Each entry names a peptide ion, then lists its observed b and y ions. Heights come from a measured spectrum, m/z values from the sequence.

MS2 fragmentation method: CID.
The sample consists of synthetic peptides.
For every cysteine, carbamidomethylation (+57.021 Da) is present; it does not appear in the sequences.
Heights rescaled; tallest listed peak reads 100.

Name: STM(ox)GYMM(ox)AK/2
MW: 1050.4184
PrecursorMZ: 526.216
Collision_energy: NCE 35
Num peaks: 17
189.087 9 b2
218.150 4 y2
330.148 2 y5++
336.122 6 b3
365.185 6 y3
393.144 6 b4
432.177 100 y7++
482.700 17 y8++
496.226 34 y4
556.207 5 b5
659.289 10 y5
687.248 3 b6
716.311 49 y6
834.283 8 b7
863.346 28 y7
905.320 11 b8
964.394 1 y8

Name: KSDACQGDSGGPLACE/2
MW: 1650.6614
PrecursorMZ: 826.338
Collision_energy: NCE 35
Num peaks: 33
308.091 35 y2
331.161 1 b3
379.128 16 y3
402.198 4 b4
475.188 1 b9++
492.212 1 y4
532.209 1 b11++
562.229 12 b5
580.735 1 b12++
589.265 27 y5
637.278 7 b13++
646.286 14 y6
672.796 21 b14++
690.288 20 b6
703.308 15 y7
747.309 7 b7
752.811 63 b15++
790.340 21 y8
862.336 31 b8
905.367 4 y9
949.368 21 b9
962.388 19 y10
1006.389 17 b10
1063.411 33 b11
1090.447 12 y11
1160.464 2 b12
1250.478 8 y12
1273.548 59 b13
1321.515 2 y13
1344.585 100 b14
1436.542 2 y14
1504.615 1 b15
1523.574 1 y15

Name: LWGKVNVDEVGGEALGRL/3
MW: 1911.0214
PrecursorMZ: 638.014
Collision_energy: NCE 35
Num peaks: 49
243.147 1 b4++
288.203 6 y2
300.171 9 b2
345.224 56 y3
349.703 1 b6++
357.192 1 b3
358.208 1 y7++
386.719 2 y8++
399.237 3 b7++
436.253 7 y9++
456.751 9 b8++
458.309 37 y4
485.287 5 b4
500.775 2 y10++
521.272 34 b9++
529.346 38 y5
558.288 5 y11++
570.806 52 b10++
584.355 10 b5
599.317 18 b11++
607.822 4 y12++
627.828 10 b12++
658.388 11 y6
664.844 1 y13++
692.349 42 b13++
698.398 4 b6
714.378 5 y14++
715.410 32 y7
727.867 29 b14++
772.431 76 y8
778.426 1 y15++
784.409 85 b15++
797.467 9 b7
806.936 41 y16++
812.920 18 b16++
871.500 8 y9
890.971 100 b17++
899.976 5 y17++
912.494 4 b8
1000.542 2 y10
1041.536 18 b9
1115.569 1 y11
1140.605 5 b10
1197.626 2 b11
1214.638 1 y12
1254.648 1 b12
1328.680 1 y13
1383.690 1 b13
1454.727 1 b14

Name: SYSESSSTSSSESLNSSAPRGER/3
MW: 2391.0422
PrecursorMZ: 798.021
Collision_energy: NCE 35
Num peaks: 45
251.103 2 b2
259.146 1 y4++
304.162 2 y2
307.672 2 y5++
338.135 2 b3
343.191 2 y6++
361.183 1 y3
430.223 2 y8++
467.177 2 b4
487.244 5 y9++
517.284 2 y4
554.209 3 b5
587.302 9 y11++
614.337 1 y5
641.241 3 b6
651.823 4 y12++
685.374 3 y6
695.339 5 y13++
728.273 3 b7
738.856 10 y14++
772.406 4 y7
782.372 27 y15++
829.321 1 b8
832.895 22 y16++
859.438 6 y8
876.411 29 y17++
916.353 2 b9
919.927 31 y18++
963.443 44 y19++
1003.385 1 b10
1016.440 1 b20++
1027.965 27 y20++
1071.481 100 y21++
1086.565 1 y10
1090.417 1 b11
1109.473 2 b22++
1173.597 1 y11
1219.460 1 b12
1302.640 1 y12
1306.492 1 b13
1419.576 1 b14
1533.619 1 b15
1664.783 1 y16
1707.683 1 b17
1778.720 1 b18

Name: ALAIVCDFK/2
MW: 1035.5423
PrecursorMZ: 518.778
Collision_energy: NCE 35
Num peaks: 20
147.113 1 y1
185.128 24 b2
256.166 33 b3
285.123 1 y4++
294.181 8 y2
334.657 1 y5++
369.250 31 b4
391.199 1 y6++
409.208 6 y3
426.718 14 y7++
468.318 20 b5
483.260 3 y8++
569.239 31 y4
628.349 5 b6
668.307 82 y5
743.376 9 b7
781.391 41 y6
852.428 100 y7
890.444 6 b8
965.512 1 y8

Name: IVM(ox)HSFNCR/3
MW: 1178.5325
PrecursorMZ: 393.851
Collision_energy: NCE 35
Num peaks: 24
168.078 1 y2++
175.119 5 y1
213.160 14 b2
225.100 1 y3++
249.131 1 b4++
292.647 3 b5++
298.634 1 y4++
335.150 2 y2
342.150 5 y5++
360.195 2 b3
366.181 9 b6++
410.680 6 y6++
423.202 1 b7++
449.193 12 y3
484.197 100 y7++
497.254 4 b4
503.218 2 b8++
533.732 96 y8++
584.286 1 b5
596.261 3 y4
683.293 4 y5
731.354 1 b6
820.352 1 y6
845.397 1 b7

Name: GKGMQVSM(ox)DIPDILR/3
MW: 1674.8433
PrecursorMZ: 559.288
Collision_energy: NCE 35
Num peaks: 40
175.119 1 y1
186.124 2 b2
201.147 1 y3++
243.145 1 b3
251.626 1 b5++
288.203 1 y2
301.160 1 b6++
307.187 31 y5++
344.676 1 b7++
363.729 1 y6++
374.186 1 b4
401.287 3 y3
418.194 1 b8++
421.243 1 y7++
475.707 3 b9++
494.760 5 y8++
502.244 4 b5
516.314 6 y4
532.249 57 b10++
538.276 7 y9++
580.776 1 b11++
587.810 2 y10++
601.313 7 b6
613.367 100 y5
638.289 1 b12++
651.840 2 y11++
688.345 4 b7
694.831 1 b13++
717.360 1 y12++
726.451 3 y6
745.871 1 y13++
751.373 1 b14++
835.380 1 b8
841.478 3 y7
950.407 3 b9
988.513 1 y8
1063.491 11 b10
1075.545 1 y9
1160.544 1 b11
1174.614 1 y10

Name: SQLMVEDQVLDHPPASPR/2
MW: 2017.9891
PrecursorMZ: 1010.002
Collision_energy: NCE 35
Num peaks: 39
329.182 3 b3
359.204 4 y3
430.241 2 y4
460.222 3 b4
495.262 1 y9++
527.294 10 y5
559.291 6 b5
608.825 3 y11++
624.346 100 y6
666.339 2 y12++
688.333 3 b6
698.332 1 b12++
730.860 3 y13++
761.405 60 y7
780.394 5 y14++
795.385 1 b14++
803.360 6 b7
845.914 9 y15++
874.420 2 b16++
876.432 13 y8
902.457 17 y16++
931.419 5 b8
966.486 5 y17++
989.516 17 y9
1030.487 9 b9
1088.585 6 y10
1143.571 5 b10
1216.643 17 y11
1258.598 10 b11
1331.670 9 y12
1395.657 72 b12
1460.713 9 y13
1492.710 6 b13
1559.781 5 y14
1660.800 9 b15
1690.822 2 y15
1747.832 3 b16
1803.906 1 y16
1844.885 2 b17

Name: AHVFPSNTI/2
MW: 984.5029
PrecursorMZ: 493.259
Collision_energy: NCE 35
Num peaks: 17
209.103 2 b2
228.124 1 b4++
233.150 8 y2
308.172 7 b3
320.166 1 b6++
347.193 1 y3
377.188 1 b7++
427.711 100 b8++
434.225 1 y4
455.240 26 b4
531.277 26 y5
552.293 2 b5
639.325 3 b6
678.346 4 y6
753.368 15 b7
777.414 1 y7
854.416 26 b8

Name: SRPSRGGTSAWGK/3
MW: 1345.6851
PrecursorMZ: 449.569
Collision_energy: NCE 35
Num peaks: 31
147.113 9 y1
171.100 2 b3++
204.134 10 y2
214.616 2 b4++
231.129 2 y4++
244.140 11 b2
274.645 2 y5++
292.667 10 b5++
321.178 3 b6++
325.169 3 y6++
341.193 8 b3
353.680 2 y7++
382.190 9 y8++
390.214 7 y3
400.212 17 b8++
460.241 4 y9++
461.251 2 y4
479.247 35 b10++
548.283 11 y5
552.283 49 y11++
572.286 47 b11++
584.326 4 b5
600.797 100 b12++
630.334 4 y12++
641.348 2 b6
649.330 2 y6
698.369 2 b7
706.352 2 y7
763.373 2 y8
919.474 1 y9
957.486 3 b10

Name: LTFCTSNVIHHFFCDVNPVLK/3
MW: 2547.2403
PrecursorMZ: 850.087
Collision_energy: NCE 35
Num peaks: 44
260.197 3 y2
335.218 2 y6++
359.265 4 y3
362.207 1 b3
456.318 9 y4
522.238 4 b4
546.281 1 y9++
570.361 7 y5
587.290 5 b10++
623.286 9 b5
655.819 11 b11++
669.429 29 y6
688.345 23 y11++
710.318 5 b6
729.353 38 b12++
756.874 12 y12++
784.456 18 y7
802.888 14 b13++
813.417 41 y13++
824.361 11 b7
862.951 4 y14++
923.429 9 b8
940.416 19 b15++
944.487 26 y8
963.488 58 y16++
989.951 9 b16++
1014.012 100 y17++
1036.513 2 b9
1046.972 56 b17++
1091.555 35 y9
1094.027 83 y18++
1095.498 24 b18++
1145.033 17 b19++
1167.562 38 y19++
1173.572 10 b10
1201.575 34 b20++
1218.085 14 y20++
1238.624 12 y10
1310.631 3 b11
1375.683 4 y11
1457.699 5 b12
1512.742 2 y12
1625.826 1 y13
1764.798 1 b14

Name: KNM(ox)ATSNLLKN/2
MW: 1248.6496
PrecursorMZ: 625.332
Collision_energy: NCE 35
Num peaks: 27
243.145 2 b2
261.156 18 y2
325.152 1 b6++
374.240 7 y3
382.174 1 b7++
390.181 2 b3
395.227 1 y7++
430.745 1 y8++
438.716 10 b8++
461.218 3 b4
487.324 5 y4
495.258 3 b9++
504.263 2 y9++
559.305 13 b10++
561.285 8 y10++
562.265 4 b5
601.367 3 y5
649.297 1 b6
688.399 6 y6
763.340 5 b7
789.446 7 y7
860.484 9 y8
876.424 23 b8
989.508 100 b9
1007.519 6 y9
1117.603 4 b10
1121.562 24 y10

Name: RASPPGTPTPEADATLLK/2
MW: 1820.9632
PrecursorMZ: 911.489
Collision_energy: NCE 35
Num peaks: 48
260.197 4 y2
315.178 9 b3
373.281 9 y3
412.230 1 b4
433.230 1 b9++
474.329 7 y4
479.266 1 y9++
481.756 1 b10++
509.283 1 b5
545.366 44 y5
546.278 10 b11++
566.305 6 b6
578.316 1 y11++
581.796 7 b12++
628.840 1 y12++
639.310 13 b13++
657.351 2 y13++
660.393 8 y6
667.352 49 b7
674.828 21 b14++
705.877 1 y14++
725.352 46 b15++
731.430 19 y7
754.404 10 y15++
764.405 36 b8
781.894 31 b16++
797.920 3 y16++
833.438 1 y17++
838.436 34 b17++
860.472 2 y8
865.453 65 b9
957.525 21 y9
962.505 1 b10
1058.573 2 y10
1091.548 31 b11
1155.626 25 y11
1162.585 15 b12
1256.673 3 y12
1277.612 100 b13
1313.695 2 y13
1348.649 18 b14
1410.747 3 y14
1449.697 21 b15
1507.800 10 y15
1562.781 38 b16
1594.832 3 y16
1665.869 2 y17
1675.865 25 b17

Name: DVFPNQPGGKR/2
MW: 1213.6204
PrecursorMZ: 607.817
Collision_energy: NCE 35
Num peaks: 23
175.119 1 y1
215.103 7 b2
303.214 1 y2
360.235 1 y3
362.171 4 b3
378.709 5 y7++
417.257 1 y4
427.236 100 y8++
459.224 2 b4
500.770 96 y9++
514.310 37 y5
520.762 1 b10++
550.304 23 y10++
573.267 1 b5
642.368 7 y6
701.325 6 b6
756.411 6 y7
798.378 1 b7
853.464 68 y8
855.400 1 b8
912.421 1 b9
1000.532 6 y9
1040.516 1 b10